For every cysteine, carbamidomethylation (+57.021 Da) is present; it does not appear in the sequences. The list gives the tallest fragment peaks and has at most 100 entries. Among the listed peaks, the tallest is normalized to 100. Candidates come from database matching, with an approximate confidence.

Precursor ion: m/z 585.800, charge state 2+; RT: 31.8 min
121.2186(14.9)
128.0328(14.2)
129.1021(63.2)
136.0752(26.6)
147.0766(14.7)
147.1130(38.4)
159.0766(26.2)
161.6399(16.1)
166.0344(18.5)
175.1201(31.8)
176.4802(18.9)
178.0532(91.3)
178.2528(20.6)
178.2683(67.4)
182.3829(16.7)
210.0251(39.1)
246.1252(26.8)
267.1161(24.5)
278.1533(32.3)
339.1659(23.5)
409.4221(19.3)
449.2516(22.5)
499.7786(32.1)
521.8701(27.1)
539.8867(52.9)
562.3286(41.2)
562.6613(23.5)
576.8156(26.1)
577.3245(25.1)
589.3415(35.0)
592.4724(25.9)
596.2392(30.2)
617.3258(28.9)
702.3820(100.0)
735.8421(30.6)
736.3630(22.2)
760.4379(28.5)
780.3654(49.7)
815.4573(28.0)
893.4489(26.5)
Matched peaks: y1 147.1130, y2 278.1533, y7 760.4379, y8++ 449.2516, y9++ 499.7786, b5 596.2392, b7 780.3654, b8 893.4489, y1-H2O 129.1021
Proposed peptides:
1) [Carbamyl]-ETHNAAIIMK [65%]
2) something else [35%]
Neutral mass: 1169.585 Da

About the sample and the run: Organism of origin: Mus musculus. Recorded for this sample: material: brain; time: adult; extract: 80S ribosome (monosome) proteins. Proteins were digested with trypsin. Acquisition: HCD on Orbitrap Fusion Lumos.